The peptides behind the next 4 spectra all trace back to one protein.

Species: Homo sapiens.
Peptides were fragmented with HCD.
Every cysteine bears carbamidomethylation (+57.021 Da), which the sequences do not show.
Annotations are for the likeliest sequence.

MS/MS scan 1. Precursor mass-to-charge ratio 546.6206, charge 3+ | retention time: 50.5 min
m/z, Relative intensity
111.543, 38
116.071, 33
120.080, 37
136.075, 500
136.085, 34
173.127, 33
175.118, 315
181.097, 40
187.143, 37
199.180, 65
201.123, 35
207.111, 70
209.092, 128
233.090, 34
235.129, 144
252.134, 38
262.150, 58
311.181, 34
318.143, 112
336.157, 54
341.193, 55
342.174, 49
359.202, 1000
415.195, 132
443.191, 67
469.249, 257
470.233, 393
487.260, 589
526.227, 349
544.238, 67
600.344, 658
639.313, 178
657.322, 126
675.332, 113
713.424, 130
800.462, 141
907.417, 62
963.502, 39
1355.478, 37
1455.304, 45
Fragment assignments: immonium Y 136.075; internal-SL-CO 173.127; y1 175.118; internal-SL 201.123; b2-H2O 209.092; y4-H2O^2+ 235.129; y2 262.150; internal-AYT-H2O 318.143; internal-AYT 336.157; y3-H2O 341.193; y3-NH3 342.174; y3 359.202; b4-H2O 443.191; y4-H2O 469.249; y4-NH3 470.233; y4 487.260; b5-H2O 544.238; y5 600.344; b6-H2O 657.322; b6 675.332; y6 713.424; y7 800.462; b8-H2O 907.417
Rank 1: EPAYTLYSLIQPSR - secure

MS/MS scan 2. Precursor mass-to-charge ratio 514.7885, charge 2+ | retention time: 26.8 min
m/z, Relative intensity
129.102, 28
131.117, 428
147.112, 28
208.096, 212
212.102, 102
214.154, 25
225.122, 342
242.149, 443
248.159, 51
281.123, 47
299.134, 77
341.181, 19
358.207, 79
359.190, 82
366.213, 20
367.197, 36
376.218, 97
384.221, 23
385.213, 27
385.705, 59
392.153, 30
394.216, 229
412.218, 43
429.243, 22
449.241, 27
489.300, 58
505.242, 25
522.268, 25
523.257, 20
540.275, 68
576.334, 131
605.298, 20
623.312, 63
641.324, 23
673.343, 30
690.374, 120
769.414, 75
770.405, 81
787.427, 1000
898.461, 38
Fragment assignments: y1-H2O 129.102; y1 147.112; internal-PN 212.102; a2 214.154; b2-NH3 225.122; b2 242.149; y2 248.159; internal-PNS-H2O 281.123; internal-PNS 299.134; y3-H2O 358.207; y3-NH3 359.190; y3 376.218; y7-H2O^2+ 385.213; y7-NH3^2+ 385.705; y7^2+ 394.216; internal-PNSI 412.218; y8-H2O^2+ 449.241; y4 489.300; b5-H2O 522.268; b5 540.275; y5 576.334; internal-PNSIQT 641.324; y6-NH3 673.343; y6 690.374; y7-H2O 769.414; y7-NH3 770.405; y7 787.427; y8-NH3 898.461
Rank 1: LQPNSIQTK - secure

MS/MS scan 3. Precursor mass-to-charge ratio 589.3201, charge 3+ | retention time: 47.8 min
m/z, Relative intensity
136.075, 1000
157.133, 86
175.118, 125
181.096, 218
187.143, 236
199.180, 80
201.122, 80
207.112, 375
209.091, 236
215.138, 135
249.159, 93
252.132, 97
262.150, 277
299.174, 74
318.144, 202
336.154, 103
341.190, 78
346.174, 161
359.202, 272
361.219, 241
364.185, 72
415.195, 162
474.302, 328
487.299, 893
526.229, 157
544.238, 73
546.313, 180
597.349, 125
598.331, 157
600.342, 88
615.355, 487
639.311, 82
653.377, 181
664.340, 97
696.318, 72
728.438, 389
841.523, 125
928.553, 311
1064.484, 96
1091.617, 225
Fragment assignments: immonium Y 136.075; internal-TL-CO 187.143; internal-SL 201.122; b2-H2O 209.091; internal-TL 215.138; y5-H2O^2+ 299.174; internal-AYT-H2O 318.144; internal-AYT 336.154; internal-PSR 341.190; internal-LYS-H2O 346.174; internal-LYS 364.185; y4 487.299; b5-H2O 544.238; y9^2+ 546.313; y5-H2O 597.349; y5-NH3 598.331; y5 615.355; y11^2+ 653.377; y6 728.438; y7 841.523; y8 928.553; y9 1091.617
Rank 1: EPAYTLYSLIQPSRK - secure

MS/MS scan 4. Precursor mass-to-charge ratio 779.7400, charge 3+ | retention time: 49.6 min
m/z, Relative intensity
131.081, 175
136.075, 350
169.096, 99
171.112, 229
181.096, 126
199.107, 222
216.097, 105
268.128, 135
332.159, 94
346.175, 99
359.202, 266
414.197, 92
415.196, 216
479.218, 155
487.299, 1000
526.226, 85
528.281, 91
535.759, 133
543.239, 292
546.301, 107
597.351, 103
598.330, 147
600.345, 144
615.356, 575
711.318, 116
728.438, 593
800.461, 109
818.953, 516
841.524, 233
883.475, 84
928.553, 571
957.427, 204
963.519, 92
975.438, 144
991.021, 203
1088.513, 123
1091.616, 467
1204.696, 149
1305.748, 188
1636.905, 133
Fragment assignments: a2 131.081; immonium Y 136.075; internal-AP 169.096; internal-PT-CO 171.112; internal-PT-H2O 181.096; internal-PT 199.107; internal-SQ 216.097; internal-PAY 332.159; internal-PTSQ 414.197; y4 487.299; internal-PTSQE 543.239; y5-H2O 597.351; y5-NH3 598.330; y5 615.356; y6 728.438; y14^2+ 818.953; y7 841.524; y15^2+ 883.475; y8 928.553; y17^2+ 991.021; y9 1091.616; y10 1204.696; y11 1305.748; y14 1636.905
Rank 1: SAPTSQEPAYTLYSLIQPSRK - secure

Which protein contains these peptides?
Natural killer cell receptor 2B4 (CD244, Q9BZW8).

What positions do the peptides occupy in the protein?
LQPNSIQTK (39-47), SAPTSQEPAYTLYSLIQPSRK (305-325), EPAYTLYSLIQPSR (311-324), EPAYTLYSLIQPSRK (311-325).

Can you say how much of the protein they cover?
30 of 370 residues, which is 8%.